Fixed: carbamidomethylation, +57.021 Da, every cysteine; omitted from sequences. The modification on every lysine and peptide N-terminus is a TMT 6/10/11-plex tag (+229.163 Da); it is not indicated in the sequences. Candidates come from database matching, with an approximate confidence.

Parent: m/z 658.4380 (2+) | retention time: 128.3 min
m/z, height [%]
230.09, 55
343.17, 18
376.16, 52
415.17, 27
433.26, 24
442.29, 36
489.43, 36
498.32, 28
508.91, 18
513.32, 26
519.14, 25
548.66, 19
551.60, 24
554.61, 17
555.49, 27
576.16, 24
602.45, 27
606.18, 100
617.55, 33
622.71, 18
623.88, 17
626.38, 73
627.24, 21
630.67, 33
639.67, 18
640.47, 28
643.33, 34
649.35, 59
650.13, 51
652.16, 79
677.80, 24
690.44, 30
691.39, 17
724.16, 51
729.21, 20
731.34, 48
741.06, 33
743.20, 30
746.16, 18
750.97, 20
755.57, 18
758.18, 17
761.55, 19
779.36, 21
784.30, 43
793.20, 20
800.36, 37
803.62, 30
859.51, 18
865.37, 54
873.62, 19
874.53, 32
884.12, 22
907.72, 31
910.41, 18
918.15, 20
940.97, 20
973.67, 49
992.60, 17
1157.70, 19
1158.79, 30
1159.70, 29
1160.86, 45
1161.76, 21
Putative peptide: LVALNSLK, 95%
Mods: only the fixed ones
Theoretical neutral mass: 1314.8641 Da
Error: -2.0 ppm
Backbone bonds with an ion: 6 of 7
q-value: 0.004
Protein: Volume-regulated anion channel subunit LRRC8E (LRRC8E, Q6NSJ5)
Residues whose order the peaks leave open: N5-S6
Identified fragments:
ion	m/z
b4	626.38
prec-H2O²⁺	649.35
y1	376.16
y7	973.67
b2	442.29
y2	489.43
y6	874.53
y4	690.44
y5	803.62
b3	513.32
b4+i	627.24
b1	343.17
y4+i	691.39

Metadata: Sample origin: Homo sapiens. The sample was digested using trypsin. For these measurements the instrument was Orbitrap Fusion and fragmentation was done by CID. Fragment m/z values are accurate only to about 0.5.